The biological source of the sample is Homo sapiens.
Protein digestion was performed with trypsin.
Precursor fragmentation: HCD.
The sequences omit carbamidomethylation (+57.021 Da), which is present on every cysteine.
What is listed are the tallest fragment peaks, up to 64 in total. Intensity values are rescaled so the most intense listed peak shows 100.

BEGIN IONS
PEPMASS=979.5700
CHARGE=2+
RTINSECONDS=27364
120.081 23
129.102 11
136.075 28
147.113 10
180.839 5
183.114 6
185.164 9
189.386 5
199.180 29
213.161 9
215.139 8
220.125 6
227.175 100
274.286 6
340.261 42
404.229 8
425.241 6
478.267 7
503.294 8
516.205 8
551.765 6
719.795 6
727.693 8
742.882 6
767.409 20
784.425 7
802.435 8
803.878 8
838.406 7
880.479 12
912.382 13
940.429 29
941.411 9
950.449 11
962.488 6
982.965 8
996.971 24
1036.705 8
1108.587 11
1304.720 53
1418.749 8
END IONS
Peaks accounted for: y1 +K at 147.113, y3 +AW at 404.229, y4 +V at 503.294, y6 +TY at 767.409, y7 +L at 880.479, y9 +DI at 1108.587, y11 +PV at 1304.720, y12 +N at 1418.749, b2 +LL at 227.175, b3 +I at 340.261, y1-18 at 129.102, a2 at 199.180, int(IV-28) at 185.164, int(IV) at 213.161, int(LT) at 215.139, int(PVDI) at 425.241, imm. Y at 136.075
Top hit: LLIVTNPVDILTYVAWK - very high, 99%
Molecular formula: C95H152N20O24 | Monoisotopic mass: 1957.1288 Da | Precursor error: -1.7 ppm | Protein match: L-lactate dehydrogenase A-like 6A (LDHAL6A, Q6ZMR3) | Species: Homo sapiens | Observed mass: 1957.125 Da | Order not fixed by the main ion series: V4-T5, P7-V8, D9-I10, T12-Y13, A15-W16